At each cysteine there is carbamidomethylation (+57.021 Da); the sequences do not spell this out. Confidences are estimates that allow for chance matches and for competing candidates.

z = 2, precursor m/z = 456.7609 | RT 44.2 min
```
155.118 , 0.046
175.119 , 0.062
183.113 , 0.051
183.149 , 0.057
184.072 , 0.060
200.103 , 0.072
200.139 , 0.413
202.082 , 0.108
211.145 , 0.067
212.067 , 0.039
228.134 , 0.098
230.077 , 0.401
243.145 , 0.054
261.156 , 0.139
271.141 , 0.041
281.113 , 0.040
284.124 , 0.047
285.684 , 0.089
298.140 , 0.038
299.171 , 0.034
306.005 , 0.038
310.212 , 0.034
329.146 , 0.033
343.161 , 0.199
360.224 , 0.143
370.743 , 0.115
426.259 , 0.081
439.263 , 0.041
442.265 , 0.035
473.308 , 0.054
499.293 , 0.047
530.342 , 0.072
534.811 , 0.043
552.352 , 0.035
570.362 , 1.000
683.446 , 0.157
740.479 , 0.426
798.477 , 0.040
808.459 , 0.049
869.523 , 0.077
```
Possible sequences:
- NDIPLVGGK (99%)
PTMs: none
Elemental formula: C40H69N11O13
Error: -0.4 ppm
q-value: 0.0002
From protein: Phosphoenolpyruvate synthase (ppsA, A0A916KM13)
Protein positions: 17-25
Observed mass: 911.507 Da
Peaks accounted for:
```
155.118 , 0.046 unassigned
175.119 , 0.062 unassigned
183.113 , 0.051 unassigned
183.149 , 0.057 internal IP-CO
184.072 , 0.060 unassigned
200.103 , 0.072 unassigned
200.139 , 0.413 unassigned
202.082 , 0.108 a2
211.145 , 0.067 internal IP
212.067 , 0.039 b2-H2O
228.134 , 0.098 unassigned
230.077 , 0.401 b2
243.145 , 0.054 y3-H2O
261.156 , 0.139 y3
271.141 , 0.041 unassigned
281.113 , 0.040 unassigned
284.124 , 0.047 unassigned
285.684 , 0.089 y6++
298.140 , 0.038 unassigned
299.171 , 0.034 unassigned
306.005 , 0.038 unassigned
310.212 , 0.034 internal PLV
329.146 , 0.033 unassigned
343.161 , 0.199 b3
360.224 , 0.143 y4
370.743 , 0.115 unassigned
426.259 , 0.081 unassigned
439.263 , 0.041 unassigned
442.265 , 0.035 unassigned
473.308 , 0.054 y5
499.293 , 0.047 unassigned
530.342 , 0.072 unassigned
534.811 , 0.043 unassigned
552.352 , 0.035 unassigned
570.362 , 1.000 y6
683.446 , 0.157 y7
740.479 , 0.426 unassigned
798.477 , 0.040 y8
808.459 , 0.049 unassigned
869.523 , 0.077 unassigned
```
Likely interfering peptide: NIAAGAEPINLKR, 3+, precursor 456.26. Ions: y1 175.119, b2 228.134, b3 299.171, y4 530.342, y6 740.479, y7 869.523

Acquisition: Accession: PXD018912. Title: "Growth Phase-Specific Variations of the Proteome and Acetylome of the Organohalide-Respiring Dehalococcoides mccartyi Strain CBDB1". The sample was obtained from Dehalococcoides mccartyi CBDB1. Sample details: strain: CBDB1; material: cells; medium: carbonate-buffered synthetic medium with acetate, hydrogen and 1,2,3-trichlorobenzene. Digestion protease: trypsin.